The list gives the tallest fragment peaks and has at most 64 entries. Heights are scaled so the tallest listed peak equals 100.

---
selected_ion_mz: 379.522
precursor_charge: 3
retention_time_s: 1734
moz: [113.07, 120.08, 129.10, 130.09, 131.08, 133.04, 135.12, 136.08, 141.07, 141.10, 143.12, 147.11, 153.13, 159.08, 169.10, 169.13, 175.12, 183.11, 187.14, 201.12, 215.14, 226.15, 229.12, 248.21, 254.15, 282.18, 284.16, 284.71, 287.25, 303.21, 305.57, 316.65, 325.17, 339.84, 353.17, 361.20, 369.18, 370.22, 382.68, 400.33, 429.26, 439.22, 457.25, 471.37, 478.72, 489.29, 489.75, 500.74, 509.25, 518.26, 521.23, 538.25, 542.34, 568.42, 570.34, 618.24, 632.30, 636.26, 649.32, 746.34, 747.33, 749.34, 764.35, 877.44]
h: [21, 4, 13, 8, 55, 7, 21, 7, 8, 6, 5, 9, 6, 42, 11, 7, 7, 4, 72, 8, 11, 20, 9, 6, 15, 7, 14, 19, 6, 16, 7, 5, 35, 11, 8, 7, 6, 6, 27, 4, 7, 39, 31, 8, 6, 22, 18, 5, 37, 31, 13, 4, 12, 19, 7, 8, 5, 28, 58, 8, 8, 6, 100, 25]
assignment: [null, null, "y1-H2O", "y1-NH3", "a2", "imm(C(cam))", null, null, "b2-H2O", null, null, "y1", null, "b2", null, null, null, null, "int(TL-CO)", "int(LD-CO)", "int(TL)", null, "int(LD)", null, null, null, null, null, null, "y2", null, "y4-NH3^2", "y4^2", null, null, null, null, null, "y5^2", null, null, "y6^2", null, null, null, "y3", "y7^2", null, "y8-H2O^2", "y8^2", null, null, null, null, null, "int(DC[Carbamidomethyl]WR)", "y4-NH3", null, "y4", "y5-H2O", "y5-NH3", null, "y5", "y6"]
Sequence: TGTLDC[Carbamidomethyl]WRK (confidence 99%)
Theoretical neutral mass: 1135.5444 Da | Explained intensity: 64% | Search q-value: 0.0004 | Termini: one end was not made by the enzyme

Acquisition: Species of origin: Mus musculus. Conditions of this sample: treatment: pulsed SILAC heavy lysine diet. The protease used was trypsin. Peptides were fragmented with HCD.